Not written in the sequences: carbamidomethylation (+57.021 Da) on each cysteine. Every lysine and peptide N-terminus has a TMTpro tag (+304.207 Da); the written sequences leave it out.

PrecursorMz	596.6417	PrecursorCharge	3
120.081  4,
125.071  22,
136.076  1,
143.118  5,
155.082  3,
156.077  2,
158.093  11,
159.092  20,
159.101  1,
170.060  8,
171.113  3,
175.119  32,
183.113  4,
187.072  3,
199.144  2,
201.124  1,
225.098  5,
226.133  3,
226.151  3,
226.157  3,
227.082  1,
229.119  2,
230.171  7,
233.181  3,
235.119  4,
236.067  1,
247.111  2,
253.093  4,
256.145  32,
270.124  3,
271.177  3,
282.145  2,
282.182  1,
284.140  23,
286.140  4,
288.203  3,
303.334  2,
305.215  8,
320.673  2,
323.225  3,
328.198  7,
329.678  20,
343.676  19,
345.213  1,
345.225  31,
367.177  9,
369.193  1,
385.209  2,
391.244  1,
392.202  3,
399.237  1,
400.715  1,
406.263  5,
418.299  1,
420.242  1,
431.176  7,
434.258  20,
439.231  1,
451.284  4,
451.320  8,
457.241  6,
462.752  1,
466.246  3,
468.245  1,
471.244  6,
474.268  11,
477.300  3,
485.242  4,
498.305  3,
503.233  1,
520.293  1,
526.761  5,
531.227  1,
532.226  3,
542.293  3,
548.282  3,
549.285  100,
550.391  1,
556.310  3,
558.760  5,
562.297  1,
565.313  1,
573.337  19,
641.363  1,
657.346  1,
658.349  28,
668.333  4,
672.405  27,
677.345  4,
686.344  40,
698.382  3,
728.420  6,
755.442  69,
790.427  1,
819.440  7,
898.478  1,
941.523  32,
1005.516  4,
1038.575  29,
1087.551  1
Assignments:
143.118: int. GI-CO
158.093: y1-NH3
159.092: immonium W
171.113: int. GI
175.119: y1
187.072: int. EG
199.144: int. VV
201.124: int. VE-CO
225.098: int. DH-CO
229.119: int. VE
235.119: int. HP
247.111: int. M[+15.9949]V
253.093: int. DH
256.145: int. PW-CO
271.177: y2-NH3
284.140: int. PW
286.140: int. VEG
288.203: y2
305.215: tag ion
328.198: y3-NH3
343.676: b3++
345.225: y3
385.209: int. VVEG
392.202: b4++
406.263: a1
431.176: int. PWM[+15.9949]
434.258: b1
457.241: y4-NH3
474.268: y4
485.242: b5++
549.285: b2
556.310: y5-NH3
558.760: b6++
573.337: y5
658.349: a3
668.333: b3-H2O
672.405: y6
686.344: b3
755.442: y7-CH4SO
819.440: y7
941.523: y8-CH4SO
1005.516: y8
1038.575: y9-CH4SO
Assignment: EDHPWM[+15.9949]VVEGIR (99%)
Formula: C73[13C]7H123N19[15N]2O23S | Monoisotopic mass: 1786.8997 Da | Error: +2.0 ppm | Intensity explained: 77% | Bonds covered: 11 of 11 | Protein's organism: Rattus norvegicus | Neutral mass: 1786.903 Da

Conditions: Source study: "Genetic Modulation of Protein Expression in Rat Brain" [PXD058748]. The sample under study is from Rattus norvegicus. Sample conditions: material: whole brain. Digestion enzyme: trypsin. Spectra were recorded on Orbitrap Fusion using HCD fragmentation.